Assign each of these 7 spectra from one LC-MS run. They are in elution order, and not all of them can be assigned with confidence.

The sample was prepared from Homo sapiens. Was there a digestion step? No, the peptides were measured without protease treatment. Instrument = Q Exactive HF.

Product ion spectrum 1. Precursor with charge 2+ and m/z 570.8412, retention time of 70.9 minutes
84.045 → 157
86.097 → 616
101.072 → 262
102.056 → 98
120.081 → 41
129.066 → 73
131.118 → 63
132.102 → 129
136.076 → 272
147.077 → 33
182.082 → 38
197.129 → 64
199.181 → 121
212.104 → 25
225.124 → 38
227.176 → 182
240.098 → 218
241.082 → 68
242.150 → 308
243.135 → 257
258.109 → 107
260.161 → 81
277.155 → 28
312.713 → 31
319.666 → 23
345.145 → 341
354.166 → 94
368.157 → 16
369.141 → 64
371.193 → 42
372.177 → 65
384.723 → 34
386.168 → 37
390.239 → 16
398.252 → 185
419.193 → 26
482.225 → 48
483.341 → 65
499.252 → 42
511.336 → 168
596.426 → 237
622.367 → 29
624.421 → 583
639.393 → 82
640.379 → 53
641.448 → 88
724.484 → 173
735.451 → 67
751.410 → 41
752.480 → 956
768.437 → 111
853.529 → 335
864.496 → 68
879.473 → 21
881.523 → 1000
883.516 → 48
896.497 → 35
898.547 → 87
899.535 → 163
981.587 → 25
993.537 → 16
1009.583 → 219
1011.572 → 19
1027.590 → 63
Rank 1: LQRLIQEQL
Confidence in the match: 50%
Alternative assignments: LQRLLQEQL (confidence 50%)
The I/L forms fit the peaks equally well.
Assignments under the best match:
84.045 → 157 <E-18 immonium>
86.097 → 616 <L/I immonium>
101.072 → 262 <Q immonium>
102.056 → 98 <E immonium>
120.081 → 41 <?>
129.066 → 73 <?>
131.118 → 63 <?>
132.102 → 129 <y1>
136.076 → 272 <?>
147.077 → 33 <?>
182.082 → 38 <?>
197.129 → 64 <?>
199.181 → 121 <int LI-28>
212.104 → 25 <?>
225.124 → 38 <b2-17>
227.176 → 182 <int LI>
240.098 → 218 <int QE-18>
241.082 → 68 <?>
242.150 → 308 <b2>
243.135 → 257 <y2-17>
258.109 → 107 <int QE>
260.161 → 81 <y2>
277.155 → 28 <?>
312.713 → 31 <b5(2+)>
319.666 → 23 <?>
345.145 → 341 <?>
354.166 → 94 <?>
368.157 → 16 <int QEQ-18>
369.141 → 64 <?>
371.193 → 42 <y3-18>
372.177 → 65 <y3-17>
384.723 → 34 <?>
386.168 → 37 <int QEQ>
390.239 → 16 <?>
398.252 → 185 <b3>
419.193 → 26 <?>
482.225 → 48 <?>
483.341 → 65 <a4>
499.252 → 42 <y4-18>
511.336 → 168 <b4>
596.426 → 237 <a5>
622.367 → 29 <?>
624.421 → 583 <b5>
639.393 → 82 <?>
640.379 → 53 <?>
641.448 → 88 <?>
724.484 → 173 <a6>
735.451 → 67 <b6-17>
751.410 → 41 <?>
752.480 → 956 <b6>
768.437 → 111 <?>
853.529 → 335 <a7>
864.496 → 68 <b7-17>
879.473 → 21 <?>
881.523 → 1000 <b7>
883.516 → 48 <?>
896.497 → 35 <?>
898.547 → 87 <?>
899.535 → 163 <y7>
981.587 → 25 <a8>
993.537 → 16 <?>
1009.583 → 219 <b8>
1011.572 → 19 <?>
1027.590 → 63 <y8>

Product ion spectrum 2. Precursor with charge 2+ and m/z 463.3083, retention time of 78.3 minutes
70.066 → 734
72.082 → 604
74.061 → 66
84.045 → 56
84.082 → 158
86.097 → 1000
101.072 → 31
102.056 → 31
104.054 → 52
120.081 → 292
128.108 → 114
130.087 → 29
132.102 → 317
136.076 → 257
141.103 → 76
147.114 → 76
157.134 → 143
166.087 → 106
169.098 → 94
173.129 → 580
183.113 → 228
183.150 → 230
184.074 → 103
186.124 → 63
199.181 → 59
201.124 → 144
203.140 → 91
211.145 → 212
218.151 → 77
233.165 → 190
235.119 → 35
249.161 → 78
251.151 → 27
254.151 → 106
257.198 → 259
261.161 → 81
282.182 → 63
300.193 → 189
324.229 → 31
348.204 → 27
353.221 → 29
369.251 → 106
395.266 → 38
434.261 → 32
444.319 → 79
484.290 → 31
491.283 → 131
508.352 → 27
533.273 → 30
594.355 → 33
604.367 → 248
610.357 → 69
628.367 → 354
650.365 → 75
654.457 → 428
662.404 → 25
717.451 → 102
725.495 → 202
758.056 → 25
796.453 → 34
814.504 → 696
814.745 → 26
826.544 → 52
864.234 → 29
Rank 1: VTAPIALLK
Confidence in the match: 90%
Alternative assignments: SLAPLAKIL (confidence 10%)
Another sequence also explains some of the peaks.
Calculated mass: 924.6008 Da; Matched intensity: 53%; Cleavages seen: 5 of 8
Assignments under the best match:
70.066 → 734 <P immonium>
72.082 → 604 <V immonium>
74.061 → 66 <T immonium>
84.045 → 56 <?>
84.082 → 158 <K-17 immonium>
86.097 → 1000 <L/I immonium>
101.072 → 31 <?>
102.056 → 31 <?>
104.054 → 52 <?>
120.081 → 292 <?>
128.108 → 114 <?>
130.087 → 29 <y1-17>
132.102 → 317 <?>
136.076 → 257 <?>
141.103 → 76 <int AP-28>
147.114 → 76 <y1>
157.134 → 143 <?>
166.087 → 106 <?>
169.098 → 94 <int AP>
173.129 → 580 <a2>
183.113 → 228 <b2-18>
183.150 → 230 <int PI-28>
184.074 → 103 <?>
186.124 → 63 <?>
199.181 → 59 <?>
201.124 → 144 <b2>
203.140 → 91 <?>
211.145 → 212 <int PI>
218.151 → 77 <?>
233.165 → 190 <?>
235.119 → 35 <?>
249.161 → 78 <?>
251.151 → 27 <?>
254.151 → 106 <b3-18>
257.198 → 259 <?>
261.161 → 81 <?>
282.182 → 63 <int API>
300.193 → 189 <?>
324.229 → 31 <?>
348.204 → 27 <?>
353.221 → 29 <int APIA>
369.251 → 106 <?>
395.266 → 38 <int PIAL>
434.261 → 32 <?>
444.319 → 79 <y4>
484.290 → 31 <?>
491.283 → 131 <?>
508.352 → 27 <int PIALL>
533.273 → 30 <?>
594.355 → 33 <?>
604.367 → 248 <?>
610.357 → 69 <?>
628.367 → 354 <?>
650.365 → 75 <?>
654.457 → 428 <y6>
662.404 → 25 <?>
717.451 → 102 <?>
725.495 → 202 <y7>
758.056 → 25 <?>
796.453 → 34 <?>
814.504 → 696 <?>
814.745 → 26 <?>
826.544 → 52 <y8>
864.234 → 29 <?>

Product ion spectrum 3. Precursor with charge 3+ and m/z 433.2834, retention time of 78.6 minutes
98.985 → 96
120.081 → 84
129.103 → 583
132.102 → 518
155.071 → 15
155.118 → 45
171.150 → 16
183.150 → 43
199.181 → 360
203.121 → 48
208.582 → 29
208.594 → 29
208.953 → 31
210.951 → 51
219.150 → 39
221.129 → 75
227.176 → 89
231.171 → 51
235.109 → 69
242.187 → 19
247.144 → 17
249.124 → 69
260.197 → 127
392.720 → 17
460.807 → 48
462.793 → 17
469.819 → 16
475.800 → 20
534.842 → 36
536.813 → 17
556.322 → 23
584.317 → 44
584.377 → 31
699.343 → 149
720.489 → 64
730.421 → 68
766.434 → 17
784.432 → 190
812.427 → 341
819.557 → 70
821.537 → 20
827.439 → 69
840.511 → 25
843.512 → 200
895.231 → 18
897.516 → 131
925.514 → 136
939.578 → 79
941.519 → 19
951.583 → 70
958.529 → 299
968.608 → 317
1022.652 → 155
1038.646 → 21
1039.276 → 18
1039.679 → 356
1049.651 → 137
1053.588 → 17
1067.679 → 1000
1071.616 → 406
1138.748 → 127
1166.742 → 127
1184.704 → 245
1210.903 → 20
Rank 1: KPRKPITFVVL
Confidence in the match: 99%
Calculated mass: 1296.8282 Da; Matched intensity: 36%; Cleavages seen: 5 of 10
Assignments:
98.985 → 96 <?>
120.081 → 84 <F immonium>
129.103 → 583 <?>
132.102 → 518 <y1>
155.071 → 15 <?>
155.118 → 45 <?>
171.150 → 16 <?>
183.150 → 43 <?>
199.181 → 360 <?>
203.121 → 48 <?>
208.582 → 29 <?>
208.594 → 29 <?>
208.953 → 31 <?>
210.951 → 51 <?>
219.150 → 39 <?>
221.129 → 75 <?>
227.176 → 89 <?>
231.171 → 51 <y2>
235.109 → 69 <?>
242.187 → 19 <?>
247.144 → 17 <?>
249.124 → 69 <?>
260.197 → 127 <?>
392.720 → 17 <?>
460.807 → 48 <?>
462.793 → 17 <?>
469.819 → 16 <?>
475.800 → 20 <b8-18(2+)>
534.842 → 36 <?>
536.813 → 17 <?>
556.322 → 23 <?>
584.317 → 44 <?>
584.377 → 31 <?>
699.343 → 149 <?>
720.489 → 64 <b6>
730.421 → 68 <?>
766.434 → 17 <?>
784.432 → 190 <?>
812.427 → 341 <?>
819.557 → 70 <?>
821.537 → 20 <b7>
827.439 → 69 <?>
840.511 → 25 <?>
843.512 → 200 <?>
895.231 → 18 <?>
897.516 → 131 <?>
925.514 → 136 <?>
939.578 → 79 <?>
941.519 → 19 <?>
951.583 → 70 <b8-17>
958.529 → 299 <?>
968.608 → 317 <b8>
1022.652 → 155 <?>
1038.646 → 21 <?>
1039.276 → 18 <?>
1039.679 → 356 <a9>
1049.651 → 137 <?>
1053.588 → 17 <?>
1067.679 → 1000 <b9>
1071.616 → 406 <?>
1138.748 → 127 <a10>
1166.742 → 127 <b10>
1184.704 → 245 <?>
1210.903 → 20 <?>

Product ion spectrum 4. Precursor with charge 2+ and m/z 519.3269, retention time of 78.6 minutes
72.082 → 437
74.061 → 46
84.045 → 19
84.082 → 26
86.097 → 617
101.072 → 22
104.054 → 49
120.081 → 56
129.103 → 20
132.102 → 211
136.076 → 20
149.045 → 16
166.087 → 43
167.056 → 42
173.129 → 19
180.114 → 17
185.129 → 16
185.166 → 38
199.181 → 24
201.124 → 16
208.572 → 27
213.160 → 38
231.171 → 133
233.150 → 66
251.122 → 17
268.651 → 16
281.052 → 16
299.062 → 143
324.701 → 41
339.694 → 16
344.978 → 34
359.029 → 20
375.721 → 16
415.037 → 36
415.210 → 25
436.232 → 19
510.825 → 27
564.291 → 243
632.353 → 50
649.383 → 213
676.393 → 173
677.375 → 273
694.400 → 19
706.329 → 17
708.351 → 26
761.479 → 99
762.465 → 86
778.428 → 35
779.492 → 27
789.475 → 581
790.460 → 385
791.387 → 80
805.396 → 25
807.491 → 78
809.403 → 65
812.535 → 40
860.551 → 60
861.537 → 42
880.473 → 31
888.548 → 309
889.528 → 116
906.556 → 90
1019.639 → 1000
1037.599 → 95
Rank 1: QPARQILVL
Confidence in the match: 99%
Calculated mass: 1036.6393 Da; Matched intensity: 57%; Cleavages seen: 4 of 8
Assignments:
72.082 → 437 <V immonium>
74.061 → 46 <?>
84.045 → 19 <Q-17 immonium>
84.082 → 26 <?>
86.097 → 617 <L/I immonium>
101.072 → 22 <a1>
104.054 → 49 <?>
120.081 → 56 <?>
129.103 → 20 <?>
132.102 → 211 <y1>
136.076 → 20 <?>
149.045 → 16 <?>
166.087 → 43 <?>
167.056 → 42 <?>
173.129 → 19 <?>
180.114 → 17 <?>
185.129 → 16 <?>
185.166 → 38 <?>
199.181 → 24 <?>
201.124 → 16 <?>
208.572 → 27 <?>
213.160 → 38 <y2-18>
231.171 → 133 <y2>
233.150 → 66 <?>
251.122 → 17 <?>
268.651 → 16 <?>
281.052 → 16 <?>
299.062 → 143 <?>
324.701 → 41 <?>
339.694 → 16 <?>
344.978 → 34 <?>
359.029 → 20 <?>
375.721 → 16 <?>
415.037 → 36 <?>
415.210 → 25 <?>
436.232 → 19 <b4-17>
510.825 → 27 <?>
564.291 → 243 <b5-17>
632.353 → 50 <?>
649.383 → 213 <?>
676.393 → 173 <b6-18>
677.375 → 273 <b6-17>
694.400 → 19 <b6>
706.329 → 17 <?>
708.351 → 26 <?>
761.479 → 99 <?>
762.465 → 86 <?>
778.428 → 35 <?>
779.492 → 27 <a7>
789.475 → 581 <b7-18>
790.460 → 385 <b7-17>
791.387 → 80 <?>
805.396 → 25 <?>
807.491 → 78 <b7>
809.403 → 65 <?>
812.535 → 40 <y7>
860.551 → 60 <?>
861.537 → 42 <?>
880.473 → 31 <?>
888.548 → 309 <b8-18>
889.528 → 116 <b8-17>
906.556 → 90 <b8>
1019.639 → 1000 <?>
1037.599 → 95 <?>

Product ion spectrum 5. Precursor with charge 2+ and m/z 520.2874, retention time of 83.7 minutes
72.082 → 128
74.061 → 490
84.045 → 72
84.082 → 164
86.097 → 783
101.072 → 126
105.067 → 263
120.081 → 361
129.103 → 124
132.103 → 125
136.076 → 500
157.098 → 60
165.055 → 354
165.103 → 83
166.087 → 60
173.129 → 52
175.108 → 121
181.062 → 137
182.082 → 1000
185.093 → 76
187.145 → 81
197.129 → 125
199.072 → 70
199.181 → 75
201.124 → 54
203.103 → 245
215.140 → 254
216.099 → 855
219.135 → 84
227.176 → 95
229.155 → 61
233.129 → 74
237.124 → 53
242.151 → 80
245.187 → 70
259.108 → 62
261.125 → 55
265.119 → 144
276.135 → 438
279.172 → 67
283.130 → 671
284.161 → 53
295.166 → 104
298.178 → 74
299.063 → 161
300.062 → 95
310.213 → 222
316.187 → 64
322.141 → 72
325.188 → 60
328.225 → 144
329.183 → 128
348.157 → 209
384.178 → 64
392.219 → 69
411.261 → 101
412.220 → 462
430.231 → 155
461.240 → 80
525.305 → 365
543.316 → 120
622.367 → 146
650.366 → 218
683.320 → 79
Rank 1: SQITILTTY
Confidence in the match: 99%
Calculated mass: 1038.5597 Da; Matched intensity: 64%; Cleavages seen: 7 of 8
Assignments:
72.082 → 128 <?>
74.061 → 490 <T immonium>
84.045 → 72 <Q-17 immonium>
84.082 → 164 <?>
86.097 → 783 <L/I immonium>
101.072 → 126 <Q immonium>
105.067 → 263 <?>
120.081 → 361 <?>
129.103 → 124 <?>
132.103 → 125 <?>
136.076 → 500 <Y immonium>
157.098 → 60 <?>
165.055 → 354 <?>
165.103 → 83 <?>
166.087 → 60 <?>
173.129 → 52 <?>
175.108 → 121 <int TT-28>
181.062 → 137 <?>
182.082 → 1000 <y1>
185.093 → 76 <int TT-18>
187.145 → 81 <int IT-28>
197.129 → 125 <int IT-18>
199.072 → 70 <b2-17>
199.181 → 75 <int IL-28>
201.124 → 54 <?>
203.103 → 245 <int TT>
215.140 → 254 <int IT>
216.099 → 855 <b2>
219.135 → 84 <?>
227.176 → 95 <int IL>
229.155 → 61 <?>
233.129 → 74 <?>
237.124 → 53 <?>
242.151 → 80 <int QI>
245.187 → 70 <?>
259.108 → 62 <?>
261.125 → 55 <?>
265.119 → 144 <y2-18>
276.135 → 438 <?>
279.172 → 67 <?>
283.130 → 671 <y2>
284.161 → 53 <?>
295.166 → 104 <?>
298.178 → 74 <int LTT-18>
299.063 → 161 <?>
300.062 → 95 <?>
310.213 → 222 <int ITI-18>
316.187 → 64 <int LTT>
322.141 → 72 <?>
325.188 → 60 <?>
328.225 → 144 <int ITI>
329.183 → 128 <b3>
348.157 → 209 <?>
384.178 → 64 <y3>
392.219 → 69 <?>
411.261 → 101 <?>
412.220 → 462 <b4-18>
430.231 → 155 <b4>
461.240 → 80 <?>
525.305 → 365 <b5-18>
543.316 → 120 <b5>
622.367 → 146 <?>
650.366 → 218 <?>
683.320 → 79 <?>

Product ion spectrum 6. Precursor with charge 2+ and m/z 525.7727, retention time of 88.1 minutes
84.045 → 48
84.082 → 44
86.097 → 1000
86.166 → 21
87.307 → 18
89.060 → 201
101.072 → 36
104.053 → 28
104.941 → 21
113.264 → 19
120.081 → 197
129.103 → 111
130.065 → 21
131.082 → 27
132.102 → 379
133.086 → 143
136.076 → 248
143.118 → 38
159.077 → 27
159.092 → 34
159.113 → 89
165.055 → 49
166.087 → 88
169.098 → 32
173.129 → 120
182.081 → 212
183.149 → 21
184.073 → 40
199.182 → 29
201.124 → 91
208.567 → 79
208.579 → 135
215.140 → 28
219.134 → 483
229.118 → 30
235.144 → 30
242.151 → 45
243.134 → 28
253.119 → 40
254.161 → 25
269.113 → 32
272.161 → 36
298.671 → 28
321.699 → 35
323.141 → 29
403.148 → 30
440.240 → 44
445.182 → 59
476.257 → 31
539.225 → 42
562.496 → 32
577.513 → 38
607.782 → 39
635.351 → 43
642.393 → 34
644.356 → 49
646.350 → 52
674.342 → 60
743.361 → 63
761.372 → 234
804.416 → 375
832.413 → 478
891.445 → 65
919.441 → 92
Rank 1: RPWSFSASL
Confidence in the match: 99%
Calculated mass: 1049.5294 Da; Matched intensity: 59%; Cleavages seen: 6 of 8
Assignments:
84.045 → 48 <?>
84.082 → 44 <?>
86.097 → 1000 <L/I immonium>
86.166 → 21 <?>
87.307 → 18 <?>
89.060 → 201 <?>
101.072 → 36 <?>
104.053 → 28 <?>
104.941 → 21 <?>
113.264 → 19 <?>
120.081 → 197 <F immonium>
129.103 → 111 <?>
130.065 → 21 <?>
131.082 → 27 <int SA-28>
132.102 → 379 <y1>
133.086 → 143 <?>
136.076 → 248 <?>
143.118 → 38 <?>
159.077 → 27 <int SA>
159.092 → 34 <W immonium>
159.113 → 89 <?>
165.055 → 49 <?>
166.087 → 88 <?>
169.098 → 32 <?>
173.129 → 120 <?>
182.081 → 212 <?>
183.149 → 21 <?>
184.073 → 40 <?>
199.182 → 29 <?>
201.124 → 91 <y2-18>
208.567 → 79 <?>
208.579 → 135 <?>
215.140 → 28 <?>
219.134 → 483 <y2>
229.118 → 30 <?>
235.144 → 30 <?>
242.151 → 45 <?>
243.134 → 28 <?>
253.119 → 40 <?>
254.161 → 25 <b2>
269.113 → 32 <?>
272.161 → 36 <y3-18>
298.671 → 28 <?>
321.699 → 35 <?>
323.141 → 29 <?>
403.148 → 30 <?>
440.240 → 44 <b3>
445.182 → 59 <?>
476.257 → 31 <?>
539.225 → 42 <?>
562.496 → 32 <?>
577.513 → 38 <?>
607.782 → 39 <?>
635.351 → 43 <?>
642.393 → 34 <?>
644.356 → 49 <?>
646.350 → 52 <a5>
674.342 → 60 <b5>
743.361 → 63 <b6-18>
761.372 → 234 <b6>
804.416 → 375 <a7>
832.413 → 478 <b7>
891.445 → 65 <a8>
919.441 → 92 <b8>

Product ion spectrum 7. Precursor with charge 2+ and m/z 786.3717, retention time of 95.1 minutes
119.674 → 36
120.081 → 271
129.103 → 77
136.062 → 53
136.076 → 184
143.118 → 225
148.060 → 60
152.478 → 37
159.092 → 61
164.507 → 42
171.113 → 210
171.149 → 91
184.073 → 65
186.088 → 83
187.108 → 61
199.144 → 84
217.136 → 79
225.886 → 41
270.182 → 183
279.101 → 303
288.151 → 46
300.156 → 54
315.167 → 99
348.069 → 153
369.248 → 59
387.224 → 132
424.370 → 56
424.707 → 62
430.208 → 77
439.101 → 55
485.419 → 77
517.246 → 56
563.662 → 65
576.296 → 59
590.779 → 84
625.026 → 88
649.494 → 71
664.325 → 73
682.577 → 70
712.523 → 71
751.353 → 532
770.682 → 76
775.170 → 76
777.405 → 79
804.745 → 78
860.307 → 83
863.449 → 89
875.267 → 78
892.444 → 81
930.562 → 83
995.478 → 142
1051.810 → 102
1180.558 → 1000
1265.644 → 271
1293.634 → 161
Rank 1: MRQTFSPFGQIME
Confidence in the match: 99%
Calculated mass: 1570.7272 Da; Matched intensity: 48%; Cleavages seen: 9 of 12
Assignments:
119.674 → 36 <?>
120.081 → 271 <F immonium>
129.103 → 77 <?>
136.062 → 53 <?>
136.076 → 184 <?>
143.118 → 225 <?>
148.060 → 60 <y1>
152.478 → 37 <?>
159.092 → 61 <?>
164.507 → 42 <?>
171.113 → 210 <?>
171.149 → 91 <?>
184.073 → 65 <?>
186.088 → 83 <int GQ>
187.108 → 61 <?>
199.144 → 84 <?>
217.136 → 79 <?>
225.886 → 41 <?>
270.182 → 183 <?>
279.101 → 303 <y2>
288.151 → 46 <b2>
300.156 → 54 <?>
315.167 → 99 <?>
348.069 → 153 <?>
369.248 → 59 <?>
387.224 → 132 <?>
424.370 → 56 <?>
424.707 → 62 <b7(2+)>
430.208 → 77 <int PFGQ>
439.101 → 55 <?>
485.419 → 77 <?>
517.246 → 56 <b4>
563.662 → 65 <?>
576.296 → 59 <?>
590.779 → 84 <b10(2+)>
625.026 → 88 <?>
649.494 → 71 <?>
664.325 → 73 <b5>
682.577 → 70 <?>
712.523 → 71 <?>
751.353 → 532 <b6>
770.682 → 76 <?>
775.170 → 76 <?>
777.405 → 79 <?>
804.745 → 78 <?>
860.307 → 83 <?>
863.449 → 89 <?>
875.267 → 78 <?>
892.444 → 81 <?>
930.562 → 83 <?>
995.478 → 142 <b8>
1051.810 → 102 <?>
1180.558 → 1000 <b10>
1265.644 → 271 <a11>
1293.634 → 161 <b11>